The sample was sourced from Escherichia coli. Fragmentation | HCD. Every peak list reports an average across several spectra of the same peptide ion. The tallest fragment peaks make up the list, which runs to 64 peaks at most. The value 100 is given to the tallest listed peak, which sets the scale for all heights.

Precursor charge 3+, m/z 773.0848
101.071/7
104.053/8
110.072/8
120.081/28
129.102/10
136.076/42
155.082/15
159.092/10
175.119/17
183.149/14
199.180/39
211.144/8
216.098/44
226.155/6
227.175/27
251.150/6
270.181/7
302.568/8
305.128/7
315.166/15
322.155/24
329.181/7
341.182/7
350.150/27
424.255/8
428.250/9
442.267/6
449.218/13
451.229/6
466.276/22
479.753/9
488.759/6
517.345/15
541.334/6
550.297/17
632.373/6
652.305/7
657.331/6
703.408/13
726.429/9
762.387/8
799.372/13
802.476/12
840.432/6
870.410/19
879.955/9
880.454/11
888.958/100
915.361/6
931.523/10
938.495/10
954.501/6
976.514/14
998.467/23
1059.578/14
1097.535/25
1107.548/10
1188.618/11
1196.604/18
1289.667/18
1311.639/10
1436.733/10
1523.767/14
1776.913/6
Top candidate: LLSQVPGVSFTEQEVADLTKR (prob. 99%)
Elemental formula: C102H169N27O34; Bonds covered: 15 of 20; Organism: Escherichia coli; Residues the ladder does not order: S3-Q4, G7-V8, L18-K20
What each peak is: 101.071 [immonium Q] | 120.081 [immonium F] | 155.082 [int PG] | 175.119 [y1] | 199.180 [a2] | 216.098 [int SQ] | 227.175 [b2] | 315.166 [int SQV] | 329.181 [int LSQ] | 341.182 [int PGVS] | 424.255 [b4-H2O] | 428.250 [int LSQV] | 442.267 [b4] | 517.345 [y4] | 541.334 [b5] | 632.373 [y5] | 703.408 [y6] | 762.387 [y13^2] | 802.476 [y7] | 840.432 [y15^2] | 879.955 [y16-H2O^2] | 880.454 [y16-NH3^2] | 888.958 [y16^2] | 931.523 [y8] | 938.495 [y17^2] | 1059.578 [y9] | 1188.618 [y10] | 1289.667 [y11] | 1436.733 [y12] | 1523.767 [y13] | 1776.913 [y16]